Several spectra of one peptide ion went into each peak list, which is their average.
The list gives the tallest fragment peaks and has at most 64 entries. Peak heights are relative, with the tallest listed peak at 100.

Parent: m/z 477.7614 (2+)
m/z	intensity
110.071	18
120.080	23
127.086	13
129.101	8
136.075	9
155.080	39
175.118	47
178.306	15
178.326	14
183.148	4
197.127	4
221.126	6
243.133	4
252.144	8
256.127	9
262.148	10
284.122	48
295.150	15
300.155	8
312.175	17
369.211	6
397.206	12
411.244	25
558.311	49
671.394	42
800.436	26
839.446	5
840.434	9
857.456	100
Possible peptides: {"PGELFVHR": "firm"}
Modified residues: none | Elemental formula: C44H67N13O11 | Calculated monoisotopic mass: 953.5083 Da | Organism: Escherichia coli
Assignments: 857.456 [y7] | 558.311 [y4] | 284.122 [b3] | 175.118 [y1] | 671.394 [y5] | 155.080 [b2] | 800.436 [y6] | 411.244 [y3] | 120.080 [imm F] | 110.071 [imm H] | 312.175 [y2] | 295.150 [y2-NH3] | 127.086 [a2] | 397.206 [b4] | 256.127 [a3] | 840.434 [y7-NH3] | 300.155 [internal GEL] | 369.211 [a4] | 839.446 [y7-H2O] | 243.133 [internal EL]

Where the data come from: Sample origin: Escherichia coli. The peptide ions were fragmented by HCD.